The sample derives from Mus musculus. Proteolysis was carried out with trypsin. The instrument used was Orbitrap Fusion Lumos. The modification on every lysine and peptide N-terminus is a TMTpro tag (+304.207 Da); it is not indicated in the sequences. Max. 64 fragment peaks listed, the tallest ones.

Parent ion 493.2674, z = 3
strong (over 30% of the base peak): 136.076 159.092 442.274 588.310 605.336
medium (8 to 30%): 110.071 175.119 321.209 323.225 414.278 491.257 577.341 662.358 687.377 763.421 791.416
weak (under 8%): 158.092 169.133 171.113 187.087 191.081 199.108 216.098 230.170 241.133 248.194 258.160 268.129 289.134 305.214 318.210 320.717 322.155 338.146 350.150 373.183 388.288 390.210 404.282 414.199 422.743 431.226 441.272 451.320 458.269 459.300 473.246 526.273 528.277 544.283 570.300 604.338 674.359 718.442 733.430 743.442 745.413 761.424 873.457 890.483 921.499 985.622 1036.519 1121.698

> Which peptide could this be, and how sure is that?
HYWVPTSQR
How sure: very high
Lower-ranked matches: none in contention

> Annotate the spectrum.
110.071: immonium H | 136.076: immonium Y | 158.092: y_1-17 | 159.092: immonium W | 171.113: internal-PT-28 | 175.119: y_1 | 199.108: internal-PT | 216.098: internal-SQ | 305.214: whole tag | 322.155: internal-YW-28 | 350.150: internal-YW | 373.183: y_3-17 | 390.210: y_3 | 414.199: internal-PTSQ | 414.278: a_1 | 442.274: b_1 | 473.246: y_4-18 | 491.257: y_4 | 570.300: y_5-18 | 577.341: a_2 | 588.310: y_5 | 605.336: b_2 | 687.377: y_6 | 763.421: a_3 | 791.416: b_3 | 873.457: y_7 | 890.483: b_4 | 1036.519: y_8

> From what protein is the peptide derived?
Acyl-coenzyme A thioesterase 8 (Acot8, P58137), residues 46 to 54.

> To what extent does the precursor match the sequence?
m/z calculated: 493.2672. Resulting error: +0.4 ppm.